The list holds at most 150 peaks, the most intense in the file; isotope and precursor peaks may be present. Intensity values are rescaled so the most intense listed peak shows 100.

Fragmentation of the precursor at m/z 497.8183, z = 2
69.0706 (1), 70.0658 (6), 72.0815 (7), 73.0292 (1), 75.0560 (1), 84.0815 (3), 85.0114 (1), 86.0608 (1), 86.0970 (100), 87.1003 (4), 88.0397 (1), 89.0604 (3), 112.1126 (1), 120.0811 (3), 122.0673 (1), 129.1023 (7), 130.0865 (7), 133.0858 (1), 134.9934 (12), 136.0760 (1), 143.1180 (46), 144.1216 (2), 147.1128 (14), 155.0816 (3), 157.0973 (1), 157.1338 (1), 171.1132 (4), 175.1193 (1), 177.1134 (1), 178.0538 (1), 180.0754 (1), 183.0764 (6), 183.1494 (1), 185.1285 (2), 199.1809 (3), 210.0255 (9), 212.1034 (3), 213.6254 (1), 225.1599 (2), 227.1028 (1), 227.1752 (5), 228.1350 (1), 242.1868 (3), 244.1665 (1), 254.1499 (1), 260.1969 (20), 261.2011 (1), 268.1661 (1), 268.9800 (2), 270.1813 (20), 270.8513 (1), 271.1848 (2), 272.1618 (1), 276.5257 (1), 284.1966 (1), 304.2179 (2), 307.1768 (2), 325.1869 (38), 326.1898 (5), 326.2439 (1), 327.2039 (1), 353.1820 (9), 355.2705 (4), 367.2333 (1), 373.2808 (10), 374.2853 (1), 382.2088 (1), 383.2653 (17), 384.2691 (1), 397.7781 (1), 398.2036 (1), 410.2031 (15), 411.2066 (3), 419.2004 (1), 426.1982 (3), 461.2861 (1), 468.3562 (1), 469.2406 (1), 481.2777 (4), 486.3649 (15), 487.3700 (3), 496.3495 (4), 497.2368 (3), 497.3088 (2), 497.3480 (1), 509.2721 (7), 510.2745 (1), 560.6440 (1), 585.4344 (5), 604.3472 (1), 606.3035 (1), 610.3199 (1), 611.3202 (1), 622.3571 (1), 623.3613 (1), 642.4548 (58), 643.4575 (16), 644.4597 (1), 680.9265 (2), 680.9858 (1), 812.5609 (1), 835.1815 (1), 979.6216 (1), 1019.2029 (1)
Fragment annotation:
ion	m/z
imm(V)	72.0815
imm(K-NH3)	84.0815
imm(L/I)	86.0970
imm(L/I) M+1	87.1003
y1-H2O	129.1023
y1-NH3	130.0865
internal GI-CO	143.1180
internal GI-CO M+1	144.1216
y1	147.1128
a2	155.0816
internal GV	157.0973
internal GI	171.1132
b2	183.0764
internal II-CO	199.1809
a3	212.1034
internal II	227.1752
internal GIG	228.1350
y2-H2O	242.1868
y2	260.1969
y2 M+1	261.2011
internal IGV	270.1813
internal IGV M+1	271.1848
a4	325.1869
a4 M+1	326.1898
internal VII	326.2439
internal GIGV	327.2039
b4	353.1820
y3-H2O	355.2705
y3	373.2808
y3 M+1	374.2853
a5	382.2088
internal IGVI	383.2653
internal IGVI M+1	384.2691
b5	410.2031
b5 M+1	411.2066
y4-H2O	468.3562
a6	481.2777
y4	486.3649
y4 M+1	487.3700
b6	509.2721
b6 M+1	510.2745
y5	585.4344
b7-H2O	604.3472
b7	622.3571
b7 M+1	623.3613
y6	642.4548
y6 M+1	643.4575
y6 M+2	644.4597
y8	812.5609
Peptide: [-17.0265]-QAGIGVIILK
How sure: 0.99
Close rivals: nothing close
PTMs: cyclisation to pyroglutamate on the N-terminus | Matched intensity: 84% | Bonds covered: 7 of 9 | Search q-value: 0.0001 | Protein: Uncharacterized protein (ssl8003, Q6ZE89) | Position in protein: 39-48 | Species: Synechocystis sp.

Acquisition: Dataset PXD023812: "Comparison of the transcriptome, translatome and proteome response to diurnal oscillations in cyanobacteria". Source organism: Synechocystis sp. PCC 6803 substr. GT-I. Sample conditions: strain: PCC 6803 substrain GT-I; material: cells; medium: BG-11; setting: turbidostat photobioreactor, artificial day-night light regime, 7% CO2. Digestion: trypsin. Data were collected with HCD fragmentation on Q Exactive HF.